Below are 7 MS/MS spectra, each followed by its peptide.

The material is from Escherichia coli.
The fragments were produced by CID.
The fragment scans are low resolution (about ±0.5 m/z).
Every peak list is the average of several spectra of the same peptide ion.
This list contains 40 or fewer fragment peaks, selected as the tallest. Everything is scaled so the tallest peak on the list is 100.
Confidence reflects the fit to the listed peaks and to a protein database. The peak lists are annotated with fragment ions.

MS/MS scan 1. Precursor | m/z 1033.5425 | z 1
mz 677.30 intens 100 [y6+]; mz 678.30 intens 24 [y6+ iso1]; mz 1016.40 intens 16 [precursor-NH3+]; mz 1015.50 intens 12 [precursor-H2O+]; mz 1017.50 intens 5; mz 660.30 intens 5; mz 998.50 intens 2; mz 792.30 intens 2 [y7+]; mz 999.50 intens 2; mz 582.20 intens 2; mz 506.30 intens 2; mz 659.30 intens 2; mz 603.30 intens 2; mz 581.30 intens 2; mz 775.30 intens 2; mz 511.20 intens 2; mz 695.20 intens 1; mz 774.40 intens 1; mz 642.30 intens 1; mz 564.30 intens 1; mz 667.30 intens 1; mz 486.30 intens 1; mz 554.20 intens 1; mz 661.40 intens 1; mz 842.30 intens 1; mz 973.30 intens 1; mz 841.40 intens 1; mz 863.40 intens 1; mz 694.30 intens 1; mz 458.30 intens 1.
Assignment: LGADGNALFR
Match probability: 90%
Modifications: none

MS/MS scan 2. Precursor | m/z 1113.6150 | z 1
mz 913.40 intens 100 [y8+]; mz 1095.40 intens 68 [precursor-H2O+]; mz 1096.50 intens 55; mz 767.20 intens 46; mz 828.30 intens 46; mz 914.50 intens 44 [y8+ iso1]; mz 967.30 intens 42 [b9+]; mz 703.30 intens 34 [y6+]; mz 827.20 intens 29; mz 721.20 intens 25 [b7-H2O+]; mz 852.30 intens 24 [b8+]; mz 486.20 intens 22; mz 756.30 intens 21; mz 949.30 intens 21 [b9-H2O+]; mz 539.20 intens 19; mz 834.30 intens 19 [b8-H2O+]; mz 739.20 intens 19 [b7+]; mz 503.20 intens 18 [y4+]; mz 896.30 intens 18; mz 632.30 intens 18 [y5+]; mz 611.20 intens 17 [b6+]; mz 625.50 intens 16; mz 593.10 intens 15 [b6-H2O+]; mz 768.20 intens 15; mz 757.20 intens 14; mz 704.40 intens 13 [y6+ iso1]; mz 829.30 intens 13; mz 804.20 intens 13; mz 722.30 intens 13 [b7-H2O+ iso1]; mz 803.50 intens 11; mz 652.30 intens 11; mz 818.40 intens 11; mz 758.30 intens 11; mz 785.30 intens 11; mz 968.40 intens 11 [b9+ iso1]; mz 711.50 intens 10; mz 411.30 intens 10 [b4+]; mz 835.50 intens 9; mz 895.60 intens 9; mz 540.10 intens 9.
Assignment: LSPIAEQLDK
Match probability: 99%
Modifications: none

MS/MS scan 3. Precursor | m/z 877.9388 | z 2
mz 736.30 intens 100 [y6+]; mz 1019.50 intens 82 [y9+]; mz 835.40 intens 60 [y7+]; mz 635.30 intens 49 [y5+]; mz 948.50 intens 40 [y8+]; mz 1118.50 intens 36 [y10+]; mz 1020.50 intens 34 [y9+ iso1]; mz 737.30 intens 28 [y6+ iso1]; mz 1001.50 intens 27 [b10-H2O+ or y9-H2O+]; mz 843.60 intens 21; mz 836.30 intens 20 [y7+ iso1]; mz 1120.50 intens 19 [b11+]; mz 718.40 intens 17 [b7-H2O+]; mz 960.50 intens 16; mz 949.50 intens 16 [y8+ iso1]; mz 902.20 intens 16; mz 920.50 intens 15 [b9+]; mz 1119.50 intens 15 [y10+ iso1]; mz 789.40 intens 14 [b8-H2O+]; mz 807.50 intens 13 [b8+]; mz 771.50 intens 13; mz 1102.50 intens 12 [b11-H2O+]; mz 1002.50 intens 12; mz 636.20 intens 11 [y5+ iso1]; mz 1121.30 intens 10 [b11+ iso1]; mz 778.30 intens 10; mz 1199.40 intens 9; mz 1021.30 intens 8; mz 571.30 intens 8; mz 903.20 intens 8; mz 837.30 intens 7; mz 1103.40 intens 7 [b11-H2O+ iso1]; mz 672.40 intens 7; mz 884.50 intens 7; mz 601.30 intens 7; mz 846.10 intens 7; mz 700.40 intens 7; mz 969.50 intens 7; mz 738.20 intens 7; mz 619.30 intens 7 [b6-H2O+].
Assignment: MFTGSIVAIVTPM[Oxidation]DEK
Match probability: 90%
Modifications: oxidation on M13

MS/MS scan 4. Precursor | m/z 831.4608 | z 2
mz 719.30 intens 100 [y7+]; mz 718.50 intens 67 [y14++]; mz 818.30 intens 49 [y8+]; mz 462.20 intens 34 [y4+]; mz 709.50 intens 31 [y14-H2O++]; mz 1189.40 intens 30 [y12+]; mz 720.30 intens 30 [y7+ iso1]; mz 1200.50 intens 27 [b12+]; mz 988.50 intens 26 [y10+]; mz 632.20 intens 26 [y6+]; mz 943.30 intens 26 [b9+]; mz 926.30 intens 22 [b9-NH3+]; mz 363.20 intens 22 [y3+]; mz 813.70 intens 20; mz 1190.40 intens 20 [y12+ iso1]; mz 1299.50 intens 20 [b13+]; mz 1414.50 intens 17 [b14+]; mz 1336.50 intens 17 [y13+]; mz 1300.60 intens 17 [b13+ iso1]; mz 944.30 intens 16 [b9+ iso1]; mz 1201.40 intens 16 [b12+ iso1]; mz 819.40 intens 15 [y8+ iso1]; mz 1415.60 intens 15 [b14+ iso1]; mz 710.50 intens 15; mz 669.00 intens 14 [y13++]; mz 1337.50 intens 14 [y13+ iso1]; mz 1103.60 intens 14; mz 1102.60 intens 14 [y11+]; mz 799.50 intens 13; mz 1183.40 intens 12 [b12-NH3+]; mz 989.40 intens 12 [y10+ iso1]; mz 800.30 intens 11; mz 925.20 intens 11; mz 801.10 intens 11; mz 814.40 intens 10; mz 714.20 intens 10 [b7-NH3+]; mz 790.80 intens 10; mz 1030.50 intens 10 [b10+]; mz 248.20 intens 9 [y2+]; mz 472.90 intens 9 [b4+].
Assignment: ILVM[Oxidation]SNGLVSGIVDTK
Match probability: 99%
Modifications: oxidation on M4

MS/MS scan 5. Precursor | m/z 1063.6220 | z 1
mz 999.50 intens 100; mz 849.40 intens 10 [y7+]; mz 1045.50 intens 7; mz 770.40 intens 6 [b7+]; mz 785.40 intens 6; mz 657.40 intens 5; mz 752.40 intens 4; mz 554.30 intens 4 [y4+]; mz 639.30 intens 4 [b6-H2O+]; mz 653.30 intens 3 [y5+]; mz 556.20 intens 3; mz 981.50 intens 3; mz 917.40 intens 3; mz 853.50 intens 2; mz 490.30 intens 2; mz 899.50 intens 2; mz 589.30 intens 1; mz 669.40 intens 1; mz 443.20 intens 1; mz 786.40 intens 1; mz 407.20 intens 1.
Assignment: ITPVVFIM[Oxidation]K
Match probability: 99%
Modifications: oxidation on M8

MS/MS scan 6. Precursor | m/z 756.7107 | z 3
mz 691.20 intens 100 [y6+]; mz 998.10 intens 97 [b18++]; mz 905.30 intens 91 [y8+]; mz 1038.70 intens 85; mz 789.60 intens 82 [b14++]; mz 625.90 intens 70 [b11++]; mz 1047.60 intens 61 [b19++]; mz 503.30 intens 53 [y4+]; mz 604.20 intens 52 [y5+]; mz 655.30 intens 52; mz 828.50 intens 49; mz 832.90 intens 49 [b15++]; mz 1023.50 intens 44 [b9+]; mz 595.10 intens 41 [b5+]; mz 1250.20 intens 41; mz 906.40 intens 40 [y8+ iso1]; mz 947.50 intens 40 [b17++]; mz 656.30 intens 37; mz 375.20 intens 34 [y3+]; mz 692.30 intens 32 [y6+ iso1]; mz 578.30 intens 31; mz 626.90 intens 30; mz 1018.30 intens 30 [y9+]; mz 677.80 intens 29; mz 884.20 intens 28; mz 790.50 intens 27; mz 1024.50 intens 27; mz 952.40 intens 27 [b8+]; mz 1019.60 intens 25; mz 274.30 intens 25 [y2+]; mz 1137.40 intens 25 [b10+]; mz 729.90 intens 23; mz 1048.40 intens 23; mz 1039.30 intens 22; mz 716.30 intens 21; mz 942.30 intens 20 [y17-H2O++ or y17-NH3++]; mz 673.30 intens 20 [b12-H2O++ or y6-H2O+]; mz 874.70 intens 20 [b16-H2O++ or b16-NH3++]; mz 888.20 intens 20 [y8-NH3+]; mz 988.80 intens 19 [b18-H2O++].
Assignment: GYM[Oxidation]NIDELANLLDVSTQTVR
Match probability: 99%
Modifications: oxidation on M3

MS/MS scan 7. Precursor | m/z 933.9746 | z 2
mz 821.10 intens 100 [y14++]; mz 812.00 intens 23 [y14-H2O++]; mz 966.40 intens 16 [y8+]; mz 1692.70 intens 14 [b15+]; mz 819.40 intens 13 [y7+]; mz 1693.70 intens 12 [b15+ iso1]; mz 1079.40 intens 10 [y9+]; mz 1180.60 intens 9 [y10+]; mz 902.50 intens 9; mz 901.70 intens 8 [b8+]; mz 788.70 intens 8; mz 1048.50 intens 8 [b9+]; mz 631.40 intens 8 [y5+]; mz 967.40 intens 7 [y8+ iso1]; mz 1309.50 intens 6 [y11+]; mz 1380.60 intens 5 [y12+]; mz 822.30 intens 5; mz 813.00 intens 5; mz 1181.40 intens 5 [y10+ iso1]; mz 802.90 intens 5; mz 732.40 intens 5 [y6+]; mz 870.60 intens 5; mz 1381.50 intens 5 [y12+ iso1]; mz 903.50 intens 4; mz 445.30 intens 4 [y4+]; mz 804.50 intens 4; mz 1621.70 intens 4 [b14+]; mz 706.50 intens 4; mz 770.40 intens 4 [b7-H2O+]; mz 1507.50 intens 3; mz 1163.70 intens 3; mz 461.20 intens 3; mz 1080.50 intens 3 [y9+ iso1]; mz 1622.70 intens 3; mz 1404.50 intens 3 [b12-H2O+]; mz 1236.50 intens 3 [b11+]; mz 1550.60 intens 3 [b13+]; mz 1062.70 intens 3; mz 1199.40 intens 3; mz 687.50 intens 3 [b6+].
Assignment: LLPYAETLM[Oxidation]STWQAAR
Match probability: 99%
Modifications: oxidation on M9